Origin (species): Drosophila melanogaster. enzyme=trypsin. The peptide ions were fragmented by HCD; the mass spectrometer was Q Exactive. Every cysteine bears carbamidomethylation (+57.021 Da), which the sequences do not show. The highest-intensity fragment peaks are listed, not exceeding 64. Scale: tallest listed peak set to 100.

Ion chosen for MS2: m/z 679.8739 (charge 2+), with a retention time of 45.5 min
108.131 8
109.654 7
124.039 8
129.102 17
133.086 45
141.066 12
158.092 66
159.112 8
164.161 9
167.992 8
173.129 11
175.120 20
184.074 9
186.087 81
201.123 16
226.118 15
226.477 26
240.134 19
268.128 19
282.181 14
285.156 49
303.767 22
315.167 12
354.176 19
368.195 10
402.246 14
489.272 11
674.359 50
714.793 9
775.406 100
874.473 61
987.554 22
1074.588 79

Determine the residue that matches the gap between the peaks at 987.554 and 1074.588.
The distance between the peaks is 87.034, which fits the residue mass of serine (S), 87.032.

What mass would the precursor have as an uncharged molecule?
It is 1357.733 Da, since (m/z − 1.00728) × 2 gives that value.

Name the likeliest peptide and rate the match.
NAVSLVTGGASGLGR
Certainty: secure, 99%
Could also be: none close

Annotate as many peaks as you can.
158.09 -> a2; 173.13 -> internal-SL-CO; 175.12 -> y1; 186.09 -> b2; 201.12 -> internal-SL; 268.13 -> b3-NH3; 285.16 -> b3; 315.17 -> internal-VTGG; 354.18 -> b4-H2O; 402.25 -> y4; 674.36 -> y8; 775.41 -> y9; 874.47 -> y10; 987.55 -> y11; 1074.59 -> y12

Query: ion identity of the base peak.
m/z 775.406 is labelled y9, which refers to the last 9 residues (TGGASGLGR), charge 1+.

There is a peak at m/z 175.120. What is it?
m/z 175.120 is due to y1, that is, the last residue (R), charge 1+.

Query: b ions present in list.
b2 and b3.